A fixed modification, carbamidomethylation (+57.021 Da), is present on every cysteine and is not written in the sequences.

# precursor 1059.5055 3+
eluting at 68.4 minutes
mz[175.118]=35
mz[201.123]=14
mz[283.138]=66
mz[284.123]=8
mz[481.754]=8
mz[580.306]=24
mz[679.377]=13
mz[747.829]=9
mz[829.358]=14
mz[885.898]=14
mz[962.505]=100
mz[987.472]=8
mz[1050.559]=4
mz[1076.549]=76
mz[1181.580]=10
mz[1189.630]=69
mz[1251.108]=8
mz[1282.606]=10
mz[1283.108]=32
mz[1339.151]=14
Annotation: 175.118 is y(1), 201.123 is int. LS, 283.138 is int. PGQ, 481.754 is y(7)²⁺, 580.306 is y(4), 679.377 is y(5), 962.505 is y(7), 1076.549 is y(8), 1181.580 is y(18)²⁺, 1189.630 is y(9), 1282.606 is y(20)²⁺, 1283.108 is y(20)²⁺ isotope, 1339.151 is y(21)²⁺
Candidate peptides:
#1 ESPGQLSDYRVEN[Deamidated]SM[Oxidation]YIINPWVYLER selected as M+1 (good, 85%)
#2 other (speculative, 15%)
Calculated mass: 3174.4968 Da
Species: Homo sapiens
Order taken from the database: E1-Q5, S7-D8, Y9-I17, P20-W21, Y23-E25

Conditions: Sample source (organism): Homo sapiens. Sample details: material: dental calculus (ancient). Proteins were cut into peptides with trypsin. The peptides were measured on Q Exactive HF.